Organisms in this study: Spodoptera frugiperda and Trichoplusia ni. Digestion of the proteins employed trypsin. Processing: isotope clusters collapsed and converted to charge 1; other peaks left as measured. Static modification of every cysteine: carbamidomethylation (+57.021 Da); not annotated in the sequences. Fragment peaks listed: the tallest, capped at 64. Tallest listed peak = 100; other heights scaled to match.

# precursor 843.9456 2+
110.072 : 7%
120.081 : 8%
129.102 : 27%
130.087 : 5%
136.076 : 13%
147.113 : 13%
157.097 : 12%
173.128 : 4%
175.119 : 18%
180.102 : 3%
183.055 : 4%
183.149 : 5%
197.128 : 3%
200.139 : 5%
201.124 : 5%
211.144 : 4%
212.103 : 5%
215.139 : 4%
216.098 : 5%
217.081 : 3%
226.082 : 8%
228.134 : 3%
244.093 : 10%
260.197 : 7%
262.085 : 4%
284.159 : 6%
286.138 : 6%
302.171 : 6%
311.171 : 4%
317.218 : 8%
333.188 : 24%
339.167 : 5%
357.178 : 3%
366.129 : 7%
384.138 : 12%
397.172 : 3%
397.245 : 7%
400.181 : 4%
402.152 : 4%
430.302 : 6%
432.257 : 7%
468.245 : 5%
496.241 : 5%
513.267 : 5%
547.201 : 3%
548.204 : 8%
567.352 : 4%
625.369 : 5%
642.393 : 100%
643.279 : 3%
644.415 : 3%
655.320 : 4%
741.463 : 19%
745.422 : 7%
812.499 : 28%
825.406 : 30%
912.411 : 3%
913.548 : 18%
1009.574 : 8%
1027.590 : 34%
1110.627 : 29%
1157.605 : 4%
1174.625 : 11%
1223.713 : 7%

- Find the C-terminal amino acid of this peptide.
  R (arginine).

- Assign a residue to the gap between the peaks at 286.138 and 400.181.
  Here the gap is 114.043, a match for asparagine (N) with its residue mass of 114.043.

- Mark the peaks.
  175.12 (y1 +R); 333.19 (y3 +GT); 432.26 (y4 +V); 642.39 (y6 +PL); 741.46 (y7 +V); 812.50 (y8 +A); 913.55 (y9 +T); 1027.59 (y10 +N); 1174.63 (y11 +M(+15.99)); 157.10 (b2 +GV); 286.14 (b3 +E); 400.18 (b4 +N); 513.27 (b5 +L); 625.37 (y6-17); 1009.57 (y10-18); 1110.63 (y11-64); 1157.61 (y11-17); 1223.71 (y12-64); 496.24 (b5-17); 643.28 (b6-17); 129.10 (a2); 183.15 (PL-28 internal); 197.13 (VP internal); 200.14 (NL-28 internal); 211.14 (PL internal); 216.10 (NT internal); 226.08 (EN-18 internal); 228.13 (NL internal); 244.09 (EN internal); 262.09 (M(+15.99)N internal); 339.17 (ENL-18 internal); 357.18 (ENL internal)

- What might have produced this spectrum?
  GVENLM(+15.99)NTAVPLVGTR - very strong, 99%

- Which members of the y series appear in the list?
  y1, y3, y4, y6, y7, y8, y9, y10 and y11.